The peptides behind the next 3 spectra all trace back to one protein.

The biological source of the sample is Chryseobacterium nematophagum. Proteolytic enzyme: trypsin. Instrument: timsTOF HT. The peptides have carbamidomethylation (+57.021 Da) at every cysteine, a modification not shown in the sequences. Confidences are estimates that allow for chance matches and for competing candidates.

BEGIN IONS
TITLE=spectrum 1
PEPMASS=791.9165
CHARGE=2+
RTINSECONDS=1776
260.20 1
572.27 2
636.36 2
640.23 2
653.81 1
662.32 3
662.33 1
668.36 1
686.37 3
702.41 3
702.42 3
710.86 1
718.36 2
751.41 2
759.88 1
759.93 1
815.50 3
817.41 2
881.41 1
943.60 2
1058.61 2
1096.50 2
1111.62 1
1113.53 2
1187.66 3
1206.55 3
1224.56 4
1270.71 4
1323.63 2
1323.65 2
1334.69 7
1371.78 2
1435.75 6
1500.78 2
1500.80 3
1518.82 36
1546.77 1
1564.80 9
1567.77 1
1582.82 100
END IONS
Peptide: FTM(+15.99)EDKLSQQVIK
Match probability: 0.99
Peak annotations:
260.20  y2 +IK
702.41  y6
815.50  y7 +L
943.60  y8 +K
1058.61  y9 +D
1187.66  y10 +E
1334.69  y11 +M(+15.99)
1435.75  y12 +T
640.23  b5
881.41  b7 +KL
1096.50  b9 +SQ
1224.56  b10 +Q
1323.63  b11 +V
662.32  b11++
1270.71  y11-CH4SO
817.41  b7-CH4SO
1206.55  b10-H2O
653.81  b11-NH3++
1582.82  prec

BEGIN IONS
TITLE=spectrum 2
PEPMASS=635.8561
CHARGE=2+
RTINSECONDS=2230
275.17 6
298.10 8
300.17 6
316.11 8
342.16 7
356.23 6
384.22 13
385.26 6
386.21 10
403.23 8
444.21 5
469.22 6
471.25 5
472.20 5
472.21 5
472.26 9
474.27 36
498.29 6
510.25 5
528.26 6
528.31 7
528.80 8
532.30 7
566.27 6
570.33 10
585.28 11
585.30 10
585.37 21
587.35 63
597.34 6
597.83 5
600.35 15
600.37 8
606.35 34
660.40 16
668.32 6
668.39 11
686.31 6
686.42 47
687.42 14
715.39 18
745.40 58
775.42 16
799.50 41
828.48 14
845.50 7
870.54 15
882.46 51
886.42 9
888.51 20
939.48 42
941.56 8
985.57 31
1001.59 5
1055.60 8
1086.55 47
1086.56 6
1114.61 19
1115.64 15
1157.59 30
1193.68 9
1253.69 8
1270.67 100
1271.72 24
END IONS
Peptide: GVEDALVIAQQK
Match probability: 0.99
Peak annotations:
275.17  y2 +QK
403.23  y3 +Q
474.27  y4 +A
587.35  y5 +I
686.42  y6 +V
799.50  y7 +L
870.54  y8 +A
985.57  y9 +D
1114.61  y10 +E
472.20  b5
585.28  b6 +L
386.21  y3-NH3
570.33  y5-NH3
444.21  a5
316.11  int EDA

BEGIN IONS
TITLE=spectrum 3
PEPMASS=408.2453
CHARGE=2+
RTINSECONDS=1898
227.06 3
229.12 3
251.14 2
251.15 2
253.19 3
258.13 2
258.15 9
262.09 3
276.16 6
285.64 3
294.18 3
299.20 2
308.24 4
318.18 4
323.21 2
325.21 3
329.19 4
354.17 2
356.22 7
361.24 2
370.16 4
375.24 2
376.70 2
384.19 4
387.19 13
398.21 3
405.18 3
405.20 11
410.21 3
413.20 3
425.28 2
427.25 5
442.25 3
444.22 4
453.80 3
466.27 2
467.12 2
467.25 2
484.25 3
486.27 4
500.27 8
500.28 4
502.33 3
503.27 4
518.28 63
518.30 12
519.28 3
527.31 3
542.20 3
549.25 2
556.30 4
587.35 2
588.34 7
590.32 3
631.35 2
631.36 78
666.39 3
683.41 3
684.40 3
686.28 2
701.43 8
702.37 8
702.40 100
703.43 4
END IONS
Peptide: IAILEEK
Match probability: 0.90
Peak annotations:
276.16  y2 +EK
405.20  y3 +E
518.28  y4 +L
631.36  y5 +I
702.40  y6 +A
258.15  y2-H2O
387.19  y3-H2O
500.27  y4-H2O
427.25  int AILE

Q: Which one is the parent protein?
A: Valine--tRNA ligase (valS, A0A3M7L923).

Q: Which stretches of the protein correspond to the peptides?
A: FTMEDKLSQQVIK (143-155), GVEDALVIAQQK (705-716), IAILEEK (861-867).

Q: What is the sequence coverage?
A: A total of 32 of 871 residues (4%).